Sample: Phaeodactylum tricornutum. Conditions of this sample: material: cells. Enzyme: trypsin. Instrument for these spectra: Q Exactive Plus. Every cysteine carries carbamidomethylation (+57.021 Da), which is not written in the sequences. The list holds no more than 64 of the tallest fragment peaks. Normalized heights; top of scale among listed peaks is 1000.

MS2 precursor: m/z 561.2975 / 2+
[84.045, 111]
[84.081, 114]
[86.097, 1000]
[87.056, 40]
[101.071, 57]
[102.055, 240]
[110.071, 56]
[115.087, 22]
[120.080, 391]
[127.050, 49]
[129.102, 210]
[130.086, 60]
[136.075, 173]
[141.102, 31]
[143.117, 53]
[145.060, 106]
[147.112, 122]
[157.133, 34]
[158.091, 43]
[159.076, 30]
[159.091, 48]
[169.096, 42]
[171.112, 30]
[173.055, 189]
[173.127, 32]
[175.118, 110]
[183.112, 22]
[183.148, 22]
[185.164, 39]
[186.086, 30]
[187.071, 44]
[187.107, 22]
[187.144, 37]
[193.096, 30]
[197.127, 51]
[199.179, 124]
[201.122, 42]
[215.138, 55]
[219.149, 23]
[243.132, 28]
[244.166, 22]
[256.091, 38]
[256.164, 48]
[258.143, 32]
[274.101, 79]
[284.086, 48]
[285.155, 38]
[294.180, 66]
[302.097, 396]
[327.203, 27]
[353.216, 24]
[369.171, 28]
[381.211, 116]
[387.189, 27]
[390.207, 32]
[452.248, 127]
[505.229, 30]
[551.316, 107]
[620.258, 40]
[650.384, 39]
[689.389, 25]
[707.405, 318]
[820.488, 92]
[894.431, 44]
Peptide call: N[Deamidated]GEIGVVASFK (99%)
Chemical formula: C50H80N12O17
Precursor mass error: +3.6 ppm
Share of listed intensity explained: 74%
Backbone bonds with an ion: 9 of 10
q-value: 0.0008
From protein: Acyl-CoA dehydrogenase/oxidase N-terminal domain-containing protein (PTTT1_LOCUS48436, A0A8J9SFM7)
Position in protein: 209-219
Species: Phaeodactylum tricornutum
Observed mass: 1120.580 Da
Assignments:
84.045	imm(E-H2O)
84.081	imm(K-NH3)
86.097	imm(L/I)
102.055	imm(E)
120.080	imm(F)
129.102	y1-H2O
130.086	y1-NH3
143.117	IG-CO internal
145.060	a2
147.112	y1
159.076	AS internal
171.112	IG internal
173.055	b2
187.071	GE internal
215.138	EI-CO internal
243.132	EI internal
256.164	GVV internal
258.143	VAS internal
274.101	a3
284.086	b3-H2O
294.180	y2
302.097	b3
327.203	GVVA internal
381.211	y3
452.248	y4
551.316	y5
650.384	y6
689.389	y7-H2O
707.405	y7
820.488	y8